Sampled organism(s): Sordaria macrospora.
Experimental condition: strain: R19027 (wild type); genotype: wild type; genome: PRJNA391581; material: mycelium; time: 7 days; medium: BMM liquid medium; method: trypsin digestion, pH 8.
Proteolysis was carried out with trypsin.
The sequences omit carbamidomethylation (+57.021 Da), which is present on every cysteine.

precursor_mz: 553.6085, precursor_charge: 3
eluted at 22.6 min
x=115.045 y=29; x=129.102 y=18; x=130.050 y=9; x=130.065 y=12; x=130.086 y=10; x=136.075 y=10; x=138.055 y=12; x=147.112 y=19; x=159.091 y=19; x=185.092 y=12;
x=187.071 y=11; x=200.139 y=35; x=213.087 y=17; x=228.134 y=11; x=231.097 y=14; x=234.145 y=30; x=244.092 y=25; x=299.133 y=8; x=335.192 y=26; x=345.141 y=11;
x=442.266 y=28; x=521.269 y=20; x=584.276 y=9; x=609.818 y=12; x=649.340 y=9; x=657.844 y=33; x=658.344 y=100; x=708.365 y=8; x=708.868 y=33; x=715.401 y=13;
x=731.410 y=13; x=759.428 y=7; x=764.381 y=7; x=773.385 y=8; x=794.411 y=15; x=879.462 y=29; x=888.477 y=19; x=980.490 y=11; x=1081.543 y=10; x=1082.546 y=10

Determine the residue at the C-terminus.
That is lysine (K).

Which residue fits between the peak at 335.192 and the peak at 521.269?
The spacing of 186.077 matches tryptophan (W), whose residue mass is 186.079.

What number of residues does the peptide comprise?
The peptide has 15 residues.

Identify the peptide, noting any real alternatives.
GGETPSNREPLWTSK
Match confidence: almost certain, 99%

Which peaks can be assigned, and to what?
129.102 y1-18, 130.086 y1-17, 147.112 y1, 159.091 immonium W, 234.145 y2, 244.092 b3, 299.133 int(PSN), 335.192 y3, 345.141 b4, 521.269 y4, 584.276 int(PSNRE), 657.844 y11^2, 708.365 y12^2, 731.410 y6, 764.381 y13-17^2

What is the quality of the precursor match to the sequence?
That is an error of -1.4 ppm, since the calculated m/z is 553.6093.